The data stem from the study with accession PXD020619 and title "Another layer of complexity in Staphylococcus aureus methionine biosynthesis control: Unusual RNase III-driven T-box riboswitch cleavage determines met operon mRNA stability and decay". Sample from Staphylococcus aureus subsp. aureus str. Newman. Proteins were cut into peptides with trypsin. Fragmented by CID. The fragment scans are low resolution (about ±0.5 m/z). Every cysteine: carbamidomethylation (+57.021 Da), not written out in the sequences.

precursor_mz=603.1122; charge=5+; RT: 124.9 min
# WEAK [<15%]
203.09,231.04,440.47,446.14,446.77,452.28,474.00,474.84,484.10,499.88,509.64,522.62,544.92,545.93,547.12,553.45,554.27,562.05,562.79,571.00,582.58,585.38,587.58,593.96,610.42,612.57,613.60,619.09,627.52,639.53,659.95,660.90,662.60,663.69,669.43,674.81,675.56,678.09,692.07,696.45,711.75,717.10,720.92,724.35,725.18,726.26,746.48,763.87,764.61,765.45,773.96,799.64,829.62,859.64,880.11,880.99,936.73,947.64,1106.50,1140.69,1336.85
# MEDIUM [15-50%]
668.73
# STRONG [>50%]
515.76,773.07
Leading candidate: MVEGLMHDLNITIPVAIHLDHGSSFEK[+8.0142] (90%)
Molecular formula: C127[13C]6H211N33[15N]2O40S2
Calculated mass: 3010.5136 Da
Precursor error: +3.7 ppm
Cleavages seen: 7 of 26
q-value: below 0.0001
From protein: Fructose-bisphosphate aldolase (fba, P67477)
Protein positions: 66-92
Taxon: Staphylococcus aureus
Peak identities: 773.07 y14²⁺ | 515.76 y14³⁺ | 668.73 b12-H2O²⁺ | 678.09 b12²⁺ | 553.45 y15³⁺ | 880.11 y16²⁺ | 674.81 y12²⁺ | 829.62 y15²⁺ | 627.52 b11²⁺ | 571.00 b10²⁺ | 724.35 y13²⁺ | 763.87 y14-H2O²⁺ | 639.53 y11²⁺